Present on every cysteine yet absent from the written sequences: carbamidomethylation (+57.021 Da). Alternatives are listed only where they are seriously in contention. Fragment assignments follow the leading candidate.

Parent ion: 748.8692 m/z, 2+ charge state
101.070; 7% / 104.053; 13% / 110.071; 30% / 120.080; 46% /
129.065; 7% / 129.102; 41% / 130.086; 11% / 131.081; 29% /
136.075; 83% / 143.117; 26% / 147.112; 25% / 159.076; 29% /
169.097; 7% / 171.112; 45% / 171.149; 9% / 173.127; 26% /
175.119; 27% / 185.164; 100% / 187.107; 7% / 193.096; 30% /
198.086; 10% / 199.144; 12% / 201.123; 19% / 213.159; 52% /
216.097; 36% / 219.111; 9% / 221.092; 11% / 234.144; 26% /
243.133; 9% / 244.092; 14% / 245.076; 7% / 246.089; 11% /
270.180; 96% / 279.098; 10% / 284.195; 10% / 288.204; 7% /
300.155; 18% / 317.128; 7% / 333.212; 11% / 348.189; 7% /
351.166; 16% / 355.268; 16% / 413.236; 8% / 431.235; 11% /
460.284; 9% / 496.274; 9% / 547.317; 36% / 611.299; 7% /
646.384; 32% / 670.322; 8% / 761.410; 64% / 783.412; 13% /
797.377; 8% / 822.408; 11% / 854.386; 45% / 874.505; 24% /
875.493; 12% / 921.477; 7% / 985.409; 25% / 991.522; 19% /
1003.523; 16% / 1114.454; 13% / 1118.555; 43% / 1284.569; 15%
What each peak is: 147.112 -> y1; 234.144 -> y2; 333.212 -> y3; 496.274 -> y4; 611.299 -> y5; 854.386 -> y8; 1284.569 -> y12; 213.159 -> b2; 270.180 -> b3; 129.102 -> y1-H2O; 130.086 -> y1-NH3; 185.164 -> a2; 244.092 -> int GAD; 284.195 -> int LGL; 300.155 -> int GLE; 413.236 -> int LGLE; 104.053 -> immonium M; 136.075 -> immonium Y
Sequence: VLGLEMGADDYVSK - confident
Formula: C65H105N15O23S
Theoretical neutral mass: 1495.7228 Da
Error: +0.7 ppm
Intensity explained: 40%
Bonds covered: 8 of 13
Precursor neutral mass: 1495.724 Da
Order not shown by the fragments: V1-L2, L4-M6, G7-D9

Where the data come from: Peptides were generated by digestion with trypsin. Data were collected on Q Exactive. The software merged each recognised isotope cluster into one peak at charge 1.